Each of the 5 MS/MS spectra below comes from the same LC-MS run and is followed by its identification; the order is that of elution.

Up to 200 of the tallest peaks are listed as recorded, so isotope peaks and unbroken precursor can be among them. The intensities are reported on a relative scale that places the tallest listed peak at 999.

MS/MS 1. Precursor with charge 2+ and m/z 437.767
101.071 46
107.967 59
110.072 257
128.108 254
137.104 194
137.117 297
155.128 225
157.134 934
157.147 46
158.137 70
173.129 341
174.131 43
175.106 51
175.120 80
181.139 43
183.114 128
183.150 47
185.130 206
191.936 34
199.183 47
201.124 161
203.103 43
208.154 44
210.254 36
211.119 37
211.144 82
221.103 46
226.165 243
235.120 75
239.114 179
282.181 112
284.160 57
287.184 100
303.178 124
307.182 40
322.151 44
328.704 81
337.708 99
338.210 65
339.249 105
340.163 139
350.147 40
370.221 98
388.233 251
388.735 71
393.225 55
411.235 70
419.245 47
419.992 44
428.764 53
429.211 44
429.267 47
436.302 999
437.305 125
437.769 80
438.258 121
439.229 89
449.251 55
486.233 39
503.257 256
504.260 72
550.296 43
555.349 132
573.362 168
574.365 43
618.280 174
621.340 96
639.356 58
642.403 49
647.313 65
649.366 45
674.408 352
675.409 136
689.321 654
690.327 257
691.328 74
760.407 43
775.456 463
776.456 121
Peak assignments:
mz,ion
155.128,y1
226.165,y2
339.249,y3
573.362,y5
287.184,y5++
674.408,y6
337.708,y6++
775.456,y7
388.233,y7++
201.124,b2
649.366,b6
137.117,y1-H2O
208.154,y2-H2O
328.704,y6-H2O++
183.114,b2-H2O
284.160,b3-H2O
173.129,a2
428.764,precursor-H2O++
437.769,precursor++
282.181,internal PLA
322.151,internal TTH-H2O
340.163,internal TTH
449.251,internal THPL
110.072,imm H
174.131,a2 isotope
338.210,y6++ isotope
388.735,y7++ isotope
429.267,precursor-H2O++ isotope
574.365,y5 isotope
675.409,y6 isotope
776.456,y7 isotope
Putative IDs:
- VTTHPLAK[+8.0142] (99%)
Modified residues: a heavy SILAC label on K8 | Share of listed intensity explained: 40% | From protein: Parkinson disease protein 7 (PARK7, Q99497) | Observed mass: 873.519 Da

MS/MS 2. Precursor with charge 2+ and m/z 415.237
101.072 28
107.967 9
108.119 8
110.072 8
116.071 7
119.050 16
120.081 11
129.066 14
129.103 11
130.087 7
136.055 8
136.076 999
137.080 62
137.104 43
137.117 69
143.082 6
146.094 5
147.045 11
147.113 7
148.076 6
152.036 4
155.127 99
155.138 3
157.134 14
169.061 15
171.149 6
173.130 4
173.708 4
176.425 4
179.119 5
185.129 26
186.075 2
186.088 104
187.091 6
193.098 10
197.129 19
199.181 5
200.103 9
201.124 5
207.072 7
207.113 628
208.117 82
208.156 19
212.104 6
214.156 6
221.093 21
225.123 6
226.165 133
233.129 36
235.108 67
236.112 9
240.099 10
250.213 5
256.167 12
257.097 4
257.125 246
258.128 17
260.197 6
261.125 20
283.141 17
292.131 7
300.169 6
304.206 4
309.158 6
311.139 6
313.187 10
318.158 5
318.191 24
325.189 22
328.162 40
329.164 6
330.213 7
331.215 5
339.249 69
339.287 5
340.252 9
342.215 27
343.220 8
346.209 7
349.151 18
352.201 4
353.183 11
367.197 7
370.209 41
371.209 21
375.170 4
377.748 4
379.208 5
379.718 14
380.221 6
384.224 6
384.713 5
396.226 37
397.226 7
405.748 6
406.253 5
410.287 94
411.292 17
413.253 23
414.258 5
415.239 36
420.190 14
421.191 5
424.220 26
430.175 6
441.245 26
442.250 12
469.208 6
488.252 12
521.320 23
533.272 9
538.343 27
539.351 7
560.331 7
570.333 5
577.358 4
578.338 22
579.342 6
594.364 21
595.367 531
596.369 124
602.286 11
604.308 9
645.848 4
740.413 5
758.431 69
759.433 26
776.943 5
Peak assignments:
mz,ion
155.127,y1
226.165,y2
339.249,y3
410.287,y4
538.343,y5
595.367,y6
758.431,y7
379.718,y7++
235.108,b2
292.131,b3
420.190,b4
604.308,b6
137.117,y1-H2O
208.156,y2-H2O
521.320,y5-NH3
578.338,y6-NH3
207.113,a2
415.239,precursor++
157.134,internal AL-CO
185.129,internal AL
186.088,internal GQ
193.098,internal YG-CO
200.103,internal QA
221.093,internal YG
256.167,internal ALA
257.125,internal GQA
313.187,internal QAL
349.151,internal YGQ
370.209,internal GQAL
384.224,internal QALA
101.072,imm Q
136.076,imm Y
137.080,imm Y isotope
187.091,internal GQ isotope
208.117,a2 isotope
236.112,b2 isotope
258.128,internal GQA isotope
340.252,y3 isotope
371.209,internal GQAL isotope
380.221,y7++ isotope
411.292,y4 isotope
421.191,b4 isotope
539.351,y5 isotope
579.342,y6-NH3 isotope
596.369,y6 isotope
759.433,y7 isotope
Putative IDs:
- AYGQALAK[+8.0142] (99%)
Modified residues: a heavy SILAC label on K8 | Share of listed intensity explained: 82% | From protein: Transketolase (TKT, P29401) | Observed mass: 828.459 Da

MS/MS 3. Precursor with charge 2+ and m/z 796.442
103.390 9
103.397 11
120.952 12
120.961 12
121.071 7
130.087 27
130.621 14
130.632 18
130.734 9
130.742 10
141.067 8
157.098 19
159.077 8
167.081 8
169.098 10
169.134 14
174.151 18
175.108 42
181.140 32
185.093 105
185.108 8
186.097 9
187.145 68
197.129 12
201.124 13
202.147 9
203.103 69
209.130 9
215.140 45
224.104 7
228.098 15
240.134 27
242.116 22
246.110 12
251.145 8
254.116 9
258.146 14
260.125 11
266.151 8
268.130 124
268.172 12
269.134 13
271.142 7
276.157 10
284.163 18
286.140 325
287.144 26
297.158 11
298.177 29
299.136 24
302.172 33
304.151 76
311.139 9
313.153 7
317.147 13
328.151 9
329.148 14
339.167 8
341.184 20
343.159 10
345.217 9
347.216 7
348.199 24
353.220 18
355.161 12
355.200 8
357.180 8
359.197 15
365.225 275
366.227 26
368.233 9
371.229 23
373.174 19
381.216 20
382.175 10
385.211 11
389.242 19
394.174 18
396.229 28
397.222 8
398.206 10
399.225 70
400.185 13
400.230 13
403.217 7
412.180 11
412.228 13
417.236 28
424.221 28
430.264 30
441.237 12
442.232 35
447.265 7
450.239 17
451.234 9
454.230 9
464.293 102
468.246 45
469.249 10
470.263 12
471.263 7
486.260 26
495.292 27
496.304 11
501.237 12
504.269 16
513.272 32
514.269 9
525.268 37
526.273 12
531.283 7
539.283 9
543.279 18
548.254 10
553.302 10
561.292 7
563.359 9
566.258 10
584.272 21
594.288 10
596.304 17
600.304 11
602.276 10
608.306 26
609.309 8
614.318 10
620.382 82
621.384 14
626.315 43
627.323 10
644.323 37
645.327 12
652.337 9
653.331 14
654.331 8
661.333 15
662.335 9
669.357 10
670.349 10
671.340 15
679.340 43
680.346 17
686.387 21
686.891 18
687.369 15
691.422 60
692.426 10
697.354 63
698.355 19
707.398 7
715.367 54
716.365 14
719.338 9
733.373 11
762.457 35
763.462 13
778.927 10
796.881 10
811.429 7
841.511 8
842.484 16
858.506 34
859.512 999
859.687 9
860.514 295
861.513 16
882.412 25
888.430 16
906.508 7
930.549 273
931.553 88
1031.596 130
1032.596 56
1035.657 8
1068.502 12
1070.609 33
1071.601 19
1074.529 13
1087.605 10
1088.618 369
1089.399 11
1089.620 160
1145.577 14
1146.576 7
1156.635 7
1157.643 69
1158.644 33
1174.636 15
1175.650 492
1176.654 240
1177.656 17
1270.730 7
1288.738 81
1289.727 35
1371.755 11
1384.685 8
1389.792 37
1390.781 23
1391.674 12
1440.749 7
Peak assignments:
mz,ion
181.140,y1
268.172,y2
365.225,y3
464.293,y4
563.359,y5
620.382,y6
691.422,y7
762.457,y8
859.512,y9
930.549,y10
1031.596,y11
1088.618,y12
1175.650,y13
1288.738,y14
1389.792,y15
203.103,b2
304.151,b3
417.236,b4
504.269,b5
561.292,b6
733.373,b8
251.145,y2-NH3
347.216,y3-H2O
348.199,y3-NH3
447.265,y4-NH3
842.484,y9-NH3
1070.609,y12-H2O
1157.643,y13-H2O
1270.730,y14-H2O
686.387,y15-H2O++
185.093,b2-H2O
286.140,b3-H2O
399.225,b4-H2O
486.260,b5-H2O
543.279,b6-H2O
644.323,b7-H2O
715.367,b8-H2O
175.108,a2
276.157,a3
389.242,a4
141.067,internal GT-H2O
157.098,internal GV
159.077,internal GT
169.098,internal AP
169.134,internal VP-CO
187.145,internal TL-CO
197.129,internal VP
201.124,internal LS
215.140,internal TL
228.098,internal SGT-H2O
240.134,internal APA
246.110,internal SGT
258.146,internal LSG
266.151,internal VPS-H2O
284.163,internal VPS
297.158,internal PAAG
302.172,internal TLS
317.147,internal SGTA
341.184,internal TAPA
353.220,internal GVVP
359.197,internal TLSG
396.229,internal PAAGV
403.217,internal TTLS
495.292,internal PAAGVV
186.097,b2-H2O isotope
287.144,b3-H2O isotope
366.227,y3 isotope
400.230,b4-H2O isotope
621.384,y6 isotope
645.327,b7-H2O isotope
686.891,y15-H2O++ isotope
692.426,y7 isotope
716.365,b8-H2O isotope
763.462,y8 isotope
860.514,y9 isotope
861.513,y9 2nd isotope
931.553,y10 isotope
1032.596,y11 isotope
1089.620,y12 isotope
1158.644,y13-H2O isotope
1176.654,y13 isotope
1177.656,y13 2nd isotope
Putative IDs:
- TTTLSGTAPAAGVVPSR[+6.0201] (99%)
Modified residues: a heavy SILAC label on R17 | Share of listed intensity explained: 76% | From protein: Microtubule-associated protein 4 (MAP4, P27816) | Observed mass: 1590.869 Da

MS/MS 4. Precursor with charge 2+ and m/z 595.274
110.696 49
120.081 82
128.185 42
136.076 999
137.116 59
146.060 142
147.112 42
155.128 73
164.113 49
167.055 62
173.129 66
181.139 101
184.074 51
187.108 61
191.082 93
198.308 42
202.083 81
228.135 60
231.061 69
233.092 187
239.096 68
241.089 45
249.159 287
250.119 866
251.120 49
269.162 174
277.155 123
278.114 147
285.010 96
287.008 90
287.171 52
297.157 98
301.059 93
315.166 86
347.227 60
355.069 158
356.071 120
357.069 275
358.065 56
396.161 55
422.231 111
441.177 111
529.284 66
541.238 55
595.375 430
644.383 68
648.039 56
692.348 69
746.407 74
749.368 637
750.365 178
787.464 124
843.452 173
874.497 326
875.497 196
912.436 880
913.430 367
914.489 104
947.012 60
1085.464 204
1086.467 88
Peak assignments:
mz,ion
181.139,y1
529.284,y4
692.348,y5
749.368,y6
912.436,y7
278.114,b2
441.177,b3
164.113,y1-NH3
250.119,a2
136.076,imm Y
251.120,a2 isotope
750.365,y6 isotope
Putative IDs:
- NYYGYQGYR[+6.0201] (99%)
Modified residues: a heavy SILAC label on R9 | Share of listed intensity explained: 42% | From protein: Heterogeneous nuclear ribonucleoprotein U-like protein 2 (HNRNPUL2, Q1KMD3) | Observed mass: 1188.533 Da

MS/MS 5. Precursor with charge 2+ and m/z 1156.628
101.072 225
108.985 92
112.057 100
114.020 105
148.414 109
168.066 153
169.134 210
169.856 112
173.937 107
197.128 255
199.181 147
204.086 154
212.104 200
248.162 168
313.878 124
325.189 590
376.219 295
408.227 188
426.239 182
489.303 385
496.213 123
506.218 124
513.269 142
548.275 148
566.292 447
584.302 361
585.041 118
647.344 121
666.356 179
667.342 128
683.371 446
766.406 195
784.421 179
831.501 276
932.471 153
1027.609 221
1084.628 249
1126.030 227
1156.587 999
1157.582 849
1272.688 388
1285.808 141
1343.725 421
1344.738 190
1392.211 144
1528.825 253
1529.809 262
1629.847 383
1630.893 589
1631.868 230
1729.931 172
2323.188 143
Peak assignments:
mz,ion
248.162,y2
376.219,y3
489.303,y4
831.501,y7
1027.609,y9
1084.628,y10
1528.825,y15
197.128,b2
325.189,b3
426.239,b4
513.269,b5
584.302,b6
683.371,b7
784.421,b8
408.227,b4-H2O
566.292,b6-H2O
666.356,b7-NH3
766.406,b8-H2O
169.134,a2
101.072,imm Q
Putative IDs:
- PVQTSAVTGQASTGPVTQIIQTK (99%)
Modified residues: none | Share of listed intensity explained: 42% | From protein: Host cell factor 1 (HCFC1, P51610) | Observed mass: 2311.241 Da

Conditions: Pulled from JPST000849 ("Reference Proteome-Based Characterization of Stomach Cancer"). Source species: Homo sapiens. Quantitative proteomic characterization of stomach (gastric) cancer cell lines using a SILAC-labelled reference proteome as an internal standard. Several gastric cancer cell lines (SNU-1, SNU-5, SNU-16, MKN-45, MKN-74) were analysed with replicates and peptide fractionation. Conditions of this sample: strain: MKN-74; material: cells; health: stomach cancer; fraction: fraction 7. The digest was prepared with trypsin. Tandem mass spectra were obtained on Q Exactive by means of HCD fragmentation.